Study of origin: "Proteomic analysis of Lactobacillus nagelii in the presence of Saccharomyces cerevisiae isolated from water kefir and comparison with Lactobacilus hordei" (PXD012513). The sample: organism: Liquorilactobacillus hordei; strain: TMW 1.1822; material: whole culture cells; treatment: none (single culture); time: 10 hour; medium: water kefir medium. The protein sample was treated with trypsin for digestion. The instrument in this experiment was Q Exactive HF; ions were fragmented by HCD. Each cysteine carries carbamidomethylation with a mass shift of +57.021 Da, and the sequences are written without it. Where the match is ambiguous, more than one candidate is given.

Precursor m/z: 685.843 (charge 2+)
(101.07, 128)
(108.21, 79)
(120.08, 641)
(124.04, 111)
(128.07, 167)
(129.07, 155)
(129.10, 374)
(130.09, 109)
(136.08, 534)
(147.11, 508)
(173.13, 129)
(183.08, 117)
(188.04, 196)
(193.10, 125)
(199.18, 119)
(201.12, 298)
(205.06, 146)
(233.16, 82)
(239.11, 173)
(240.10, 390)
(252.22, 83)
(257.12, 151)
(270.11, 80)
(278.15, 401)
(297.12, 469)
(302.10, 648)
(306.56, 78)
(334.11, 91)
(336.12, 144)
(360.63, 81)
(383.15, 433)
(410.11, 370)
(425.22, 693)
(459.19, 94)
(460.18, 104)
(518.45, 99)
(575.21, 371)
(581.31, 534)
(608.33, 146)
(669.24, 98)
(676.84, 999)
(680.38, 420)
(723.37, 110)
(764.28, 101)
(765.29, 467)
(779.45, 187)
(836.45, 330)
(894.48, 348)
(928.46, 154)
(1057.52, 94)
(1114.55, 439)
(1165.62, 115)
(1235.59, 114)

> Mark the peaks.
[(676.84, "parent-H2O^2"), (425.22, "y3"), (120.08, "F immonium"), (581.31, "y5"), (136.08, "Y immonium"), (147.11, "y1"), (297.12, "b3-NH3"), (1114.55, "y10"), (680.38, "y6"), (278.15, "y2"), (240.10, "b2-NH3"), (129.10, "y1-H2O"), (575.21, "b5-NH3"), (894.48, "y8"), (779.45, "y7"), (239.11, "b2-H2O"), (928.46, "b9-H2O"), (257.12, "b2"), (101.07, "a1"), (130.09, "y1-NH3"), (460.18, "b4-NH3"), (459.19, "b4-H2O")]

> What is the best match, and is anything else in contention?
QQGYDVVGVFMK
Reliability: confident
Alternatives: none close

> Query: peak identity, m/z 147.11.
m/z 147.11 is y1: the last residue (K), charge 1+.

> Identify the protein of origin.
tRNA-specific 2-thiouridylase MnmA (mnmA, A0A3Q8CXR4, Liquorilactobacillus hordei), residues 28 to 39.

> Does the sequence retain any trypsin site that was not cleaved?
None were missed.